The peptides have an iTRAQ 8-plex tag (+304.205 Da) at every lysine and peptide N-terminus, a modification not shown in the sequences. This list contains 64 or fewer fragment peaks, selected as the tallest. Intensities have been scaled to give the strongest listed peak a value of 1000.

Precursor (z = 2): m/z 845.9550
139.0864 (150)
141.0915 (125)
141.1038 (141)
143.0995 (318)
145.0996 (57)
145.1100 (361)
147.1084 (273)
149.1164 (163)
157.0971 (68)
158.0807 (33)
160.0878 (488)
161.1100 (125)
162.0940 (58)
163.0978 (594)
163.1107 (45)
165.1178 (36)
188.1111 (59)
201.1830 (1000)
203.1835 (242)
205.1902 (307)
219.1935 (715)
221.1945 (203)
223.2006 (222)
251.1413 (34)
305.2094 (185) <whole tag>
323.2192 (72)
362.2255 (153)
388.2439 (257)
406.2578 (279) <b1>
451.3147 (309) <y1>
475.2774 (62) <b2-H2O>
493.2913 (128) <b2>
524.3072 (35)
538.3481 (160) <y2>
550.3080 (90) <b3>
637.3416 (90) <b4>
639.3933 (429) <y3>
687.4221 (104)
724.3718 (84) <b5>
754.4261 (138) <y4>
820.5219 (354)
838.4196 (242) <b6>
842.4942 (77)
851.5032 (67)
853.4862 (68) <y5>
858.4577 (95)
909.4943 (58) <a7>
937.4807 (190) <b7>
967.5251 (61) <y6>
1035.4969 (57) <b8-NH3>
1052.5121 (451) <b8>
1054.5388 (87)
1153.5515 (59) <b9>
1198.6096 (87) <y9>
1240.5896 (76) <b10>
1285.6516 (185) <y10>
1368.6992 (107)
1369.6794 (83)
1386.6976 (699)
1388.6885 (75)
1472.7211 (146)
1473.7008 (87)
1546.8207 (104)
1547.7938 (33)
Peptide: TSGSSNVDTSK
Est. probability: 99%
Mods: only the fixed ones | Formula: C55[13C]14H119N19[15N]2O27 | Error: -2.4 ppm | Explained intensity: 29% | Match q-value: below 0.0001 | Measured neutral mass: 1689.895 Da | Residues whose order the peaks leave open: none

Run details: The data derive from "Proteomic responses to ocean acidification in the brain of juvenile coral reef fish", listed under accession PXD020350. Taxonomy: Acanthochromis polyacanthus. Experimental condition: material: whole brain; time: juvenile, 5 weeks old; extract: protein, tryptic peptides, SCX fractionated; mixed channels: control and elevated CO2 (short-term, long-term, inter-generational) for sensitive and tolerant parental phenotypes. Proteins were cut into peptides with trypsin. Data acquired on Q Exactive HF.